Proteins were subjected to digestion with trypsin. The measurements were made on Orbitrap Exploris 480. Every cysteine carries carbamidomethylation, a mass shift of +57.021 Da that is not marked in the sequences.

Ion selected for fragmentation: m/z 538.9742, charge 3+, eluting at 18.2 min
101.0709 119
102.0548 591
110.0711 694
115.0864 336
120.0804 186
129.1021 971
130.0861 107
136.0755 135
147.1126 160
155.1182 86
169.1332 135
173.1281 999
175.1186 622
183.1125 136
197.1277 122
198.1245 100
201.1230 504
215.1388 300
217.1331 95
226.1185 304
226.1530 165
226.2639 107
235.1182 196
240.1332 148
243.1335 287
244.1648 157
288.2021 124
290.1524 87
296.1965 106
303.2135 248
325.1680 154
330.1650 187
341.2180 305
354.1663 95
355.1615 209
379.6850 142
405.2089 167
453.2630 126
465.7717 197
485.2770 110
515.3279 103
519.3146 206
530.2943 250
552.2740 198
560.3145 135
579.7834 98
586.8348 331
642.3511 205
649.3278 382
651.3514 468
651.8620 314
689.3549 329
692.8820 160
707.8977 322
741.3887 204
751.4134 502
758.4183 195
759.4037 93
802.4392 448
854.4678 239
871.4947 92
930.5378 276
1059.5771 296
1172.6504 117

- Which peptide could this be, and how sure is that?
  LSLEIEKLEQEKR
Probability correct: 0.99
Next best: none in contention

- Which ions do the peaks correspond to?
    101.0709 Q immonium
  102.0548 E immonium
  173.1281 a2
  175.1186 y1
  183.1125 b2-H2O
  201.1230 b2
  215.1388 int LE-CO
  243.1335 int LE
  296.1965 b3-H2O
  303.2135 y2
  330.1650 int SLE
  465.7717 y7²⁺
  530.2943 y8²⁺
  560.3145 y4
  586.8348 y9²⁺
  642.3511 y10-H2O²⁺
  651.3514 y10²⁺
  689.3549 y5
  707.8977 y11²⁺
  751.4134 y12²⁺
  802.4392 y6
  930.5378 y7
  1059.5771 y8

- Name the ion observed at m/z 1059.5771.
  The signal at m/z 1059.5771 corresponds to y8, namely the last 8 residues (EKLEQEKR), charge 1+.

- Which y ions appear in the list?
  y1, y2, y4, y5, y6, y7, y8, y9, y10, y11 and y12.

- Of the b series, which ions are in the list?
  b2.